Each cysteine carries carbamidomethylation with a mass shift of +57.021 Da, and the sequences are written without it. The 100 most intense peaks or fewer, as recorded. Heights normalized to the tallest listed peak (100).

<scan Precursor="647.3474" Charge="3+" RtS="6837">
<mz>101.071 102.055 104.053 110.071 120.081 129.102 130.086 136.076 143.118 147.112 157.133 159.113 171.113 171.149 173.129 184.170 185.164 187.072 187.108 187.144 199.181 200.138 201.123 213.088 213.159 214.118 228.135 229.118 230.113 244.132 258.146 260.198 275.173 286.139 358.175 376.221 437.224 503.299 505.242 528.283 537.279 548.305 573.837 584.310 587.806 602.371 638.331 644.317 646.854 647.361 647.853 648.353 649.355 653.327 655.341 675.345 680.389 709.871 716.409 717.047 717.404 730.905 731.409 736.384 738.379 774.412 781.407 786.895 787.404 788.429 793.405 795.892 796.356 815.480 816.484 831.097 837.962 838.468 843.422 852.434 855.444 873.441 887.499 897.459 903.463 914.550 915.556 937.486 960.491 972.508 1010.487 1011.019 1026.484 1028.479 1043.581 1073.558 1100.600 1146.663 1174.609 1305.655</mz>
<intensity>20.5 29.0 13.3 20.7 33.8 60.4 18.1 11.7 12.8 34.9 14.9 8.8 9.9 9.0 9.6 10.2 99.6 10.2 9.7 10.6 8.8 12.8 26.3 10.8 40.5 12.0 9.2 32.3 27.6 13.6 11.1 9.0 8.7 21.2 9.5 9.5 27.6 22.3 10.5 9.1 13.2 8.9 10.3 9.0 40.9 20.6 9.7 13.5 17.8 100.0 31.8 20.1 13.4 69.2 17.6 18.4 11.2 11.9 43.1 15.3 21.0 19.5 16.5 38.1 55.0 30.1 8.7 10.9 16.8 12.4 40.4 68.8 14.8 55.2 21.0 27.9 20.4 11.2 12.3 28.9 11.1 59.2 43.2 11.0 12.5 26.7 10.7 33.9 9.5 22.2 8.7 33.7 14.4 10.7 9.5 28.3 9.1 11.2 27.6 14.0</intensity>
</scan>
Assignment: VELQNAANGEVVNVGWIK
Probability: 99%
Elemental formula: C86H138N24O27
Matched intensity: 23%
Bond coverage: 12 of 17
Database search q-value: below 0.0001
Measured neutral mass: 1939.020 Da
Order taken from the database: V1-E2, L3-N5, A7-N8, G15-W16
Peak assignments: 147.11 y1, 260.20 y2, 503.30 y4, 602.37 y5, 716.41 y6, 815.48 y7, 914.55 y8, 1043.58 y9, 1100.60 y10, 229.12 b2, 584.31 b5, 655.34 b6, 897.46 b9, 1026.48 b10, 129.10 y1-H2O, 130.09 y1-NH3, 201.12 a2, 101.07 Q immonium, 102.06 E immonium, 816.48 y7 iso1, 915.56 y8 iso1
Another precursor seems to contribute: VLNDKFGILDGLMTTVHSTTATQK (4+), giving 213.16 b2, 275.17 y2, 376.22 y3, 548.31 y5, 649.36 y6, 736.38 y7, 774.41 b7, 873.44 y8, 887.50 b8, 972.51 y9, 1073.56 y10, 1174.61 y11, 1305.66 y12

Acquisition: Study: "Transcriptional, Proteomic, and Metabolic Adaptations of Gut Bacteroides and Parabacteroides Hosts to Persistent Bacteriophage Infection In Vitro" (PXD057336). For digestion, trypsin was used. How were the spectra acquired? On Orbitrap Exploris 480, using HCD.